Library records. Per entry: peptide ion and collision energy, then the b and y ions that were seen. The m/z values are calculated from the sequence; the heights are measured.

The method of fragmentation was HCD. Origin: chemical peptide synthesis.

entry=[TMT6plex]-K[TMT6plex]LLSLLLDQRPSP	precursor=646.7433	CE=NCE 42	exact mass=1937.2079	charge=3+
# mass	norm. int.	ion
116.071	13	y1
203.103	8	y2
294.218	28	b1++
300.155	13	y3
350.760	36	b2++
407.302	38	b3++
450.818	76	b4++
456.257	5	y4
507.360	60	b5++
563.902	43	b6++
584.315	100	y5
587.428	9	b1
620.444	12	b7++
677.957	44	b8++
699.342	10	y6
700.512	4	b2
741.987	7	b9++
812.426	13	y7
813.596	7	b3
900.628	9	b4
925.510	13	y8
1013.712	5	b5
1038.594	4	y9
1125.626	14	y10
1238.710	6	y11
1351.794	3	y12

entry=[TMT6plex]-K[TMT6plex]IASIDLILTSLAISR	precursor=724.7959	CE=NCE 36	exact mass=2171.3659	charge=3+
# mass	norm. int.	ion
175.119	6	y1
262.151	2	y2
294.218	4	b1++
350.760	5	b2++
375.235	2	y3
386.278	10	b3++
429.794	14	b4++
446.272	5	y4
486.336	6	b5++
543.850	100	b6++
559.356	4	y5
587.428	2	b1
600.392	60	b7++
646.388	12	y6
656.934	32	b8++
713.476	11	b9++
747.436	29	y7
764.000	3	b10++
771.549	1	b3
858.581	3	b4
860.520	35	y8
899.576	1	b13++
971.665	1	b5
973.604	14	y9
1086.688	20	y10
1199.776	6	b7
1201.715	10	y11
1312.860	2	b8
1314.799	3	y12
1401.831	4	y13
1472.868	2	y14
1585.952	1	y15

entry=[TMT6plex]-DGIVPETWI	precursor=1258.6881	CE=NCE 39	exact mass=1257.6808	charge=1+
# mass	norm. int.	ion
318.181	2	y2
345.197	21	b1
402.219	68	b2
419.229	1	y3
515.303	100	b3
614.371	34	b4
645.324	1	y5
711.424	1	b5
840.466	4	b6
941.514	1	b7

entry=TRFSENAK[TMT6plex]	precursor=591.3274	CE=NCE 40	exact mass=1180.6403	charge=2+
# mass	norm. int.	ion
258.156	45	b2
376.276	92	y1
405.224	13	b3
447.313	62	y2
540.804	26	y7++
561.356	100	y3
621.299	34	b5
690.398	49	y4
735.342	25	b6
777.430	94	y5
806.379	15	b7
924.499	89	y6

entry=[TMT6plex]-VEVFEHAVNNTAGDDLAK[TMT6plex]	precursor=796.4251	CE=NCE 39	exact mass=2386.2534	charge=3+
# mass	norm. int.	ion
329.239	6	b1
376.276	27	y1
447.313	25	y2
458.281	18	b2
485.763	100	b6++
521.282	41	b7++
557.350	25	b3
560.397	24	y3
570.816	8	b8++
627.838	7	b9++
675.424	16	y4
684.859	4	b10++
704.418	25	b4
735.383	1	b11++
790.451	5	y5
833.461	86	b5
847.472	18	y6
918.509	11	y7
970.520	7	b6
1019.557	6	y8
1041.557	4	b7
1133.600	3	y9
1140.625	1	b8
1247.643	5	y10
1346.711	2	y11

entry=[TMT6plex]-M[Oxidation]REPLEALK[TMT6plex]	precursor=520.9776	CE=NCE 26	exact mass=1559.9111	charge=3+
# mass	norm. int.	ion
245.184	7	y2++
267.157	8	b2++
280.702	4	y3++
331.678	71	b3++
376.276	62	y1
436.747	20	b5++
450.292	5	y6++
489.360	54	y2
501.268	78	b6++
536.787	23	b7++
560.397	100	y3
592.864	18	y8++
593.329	20	b8++
689.440	45	y4
899.576	40	y6

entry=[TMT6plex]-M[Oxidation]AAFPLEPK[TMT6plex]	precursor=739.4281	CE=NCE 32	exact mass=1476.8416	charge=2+
# mass	norm. int.	ion
376.276	6	y1
377.206	9	b1
406.758	1	y5++
448.243	7	b2
473.328	100	y2
519.280	15	b3
666.348	22	b4
715.455	4	y4
812.508	64	y5
876.485	3	b6
959.576	16	y6
1005.528	12	b7
1030.613	7	y7
1101.651	9	y8

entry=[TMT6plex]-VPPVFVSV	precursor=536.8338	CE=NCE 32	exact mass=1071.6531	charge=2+
# mass	norm. int.	ion
118.086	6	y1
205.118	42	y2
304.187	3	y3
329.239	23	b1
426.291	4	b2
622.413	85	b4
769.481	100	b5
868.549	14	b6

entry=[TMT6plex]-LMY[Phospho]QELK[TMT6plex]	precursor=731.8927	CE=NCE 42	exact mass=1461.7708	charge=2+
# mass	norm. int.	ion
343.254	100	b1
376.276	80	y1
474.295	50	b2
489.360	35	y2
618.402	15	y3
717.324	15	b3
746.461	9	y4
845.383	13	b4
974.426	16	b5
989.491	4	y5
1087.510	4	b6
1120.531	5	y6

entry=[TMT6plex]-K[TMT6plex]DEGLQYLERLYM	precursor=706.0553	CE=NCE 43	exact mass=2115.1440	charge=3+
# mass	norm. int.	ion
150.058	6	y1
294.218	8	b1++
313.122	8	y2
351.731	82	b2++
416.252	24	b3++
444.763	37	b4++
501.305	39	b5++
565.335	100	b6++
582.307	20	y4
587.428	4	b1
646.866	45	b7++
702.455	8	b2
703.408	12	b8++
711.349	8	y5
767.930	13	b9++
824.433	15	y6
831.498	3	b3
888.519	8	b4
987.497	18	y7
1001.603	7	b5
1115.555	9	y8
1129.662	6	b6
1285.661	10	y10
1414.703	10	y11

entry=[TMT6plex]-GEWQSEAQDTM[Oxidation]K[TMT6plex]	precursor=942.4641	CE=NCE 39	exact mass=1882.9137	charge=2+
# mass	norm. int.	ion
287.192	24	b1
376.276	58	y1
416.234	100	b2
523.311	5	y2
602.314	37	b3
624.359	11	y3
730.372	55	b4
739.386	3	y4
817.404	25	b5
867.444	3	y5
938.481	2	y6
946.447	42	b6
1017.484	27	b7
1145.542	16	b8
1154.556	4	y8
1260.569	35	b9
1361.617	6	b10

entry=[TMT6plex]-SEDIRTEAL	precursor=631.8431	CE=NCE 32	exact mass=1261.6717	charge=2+
# mass	norm. int.	ion
415.732	11	b5++
530.777	17	b7++
561.272	100	b3
566.296	11	b8++
589.330	6	y5
702.414	83	y6

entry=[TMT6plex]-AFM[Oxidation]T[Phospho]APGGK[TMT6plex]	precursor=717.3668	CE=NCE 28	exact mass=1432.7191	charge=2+
# mass	norm. int.	ion
301.207	22	b1
376.276	10	y1
433.297	5	y2
448.276	17	b2
490.319	3	y3
587.371	92	y4
595.311	14	b3
658.409	100	y5
776.325	9	b4
839.423	2	y6
847.362	7	b5
986.458	2	y7
1133.526	2	y8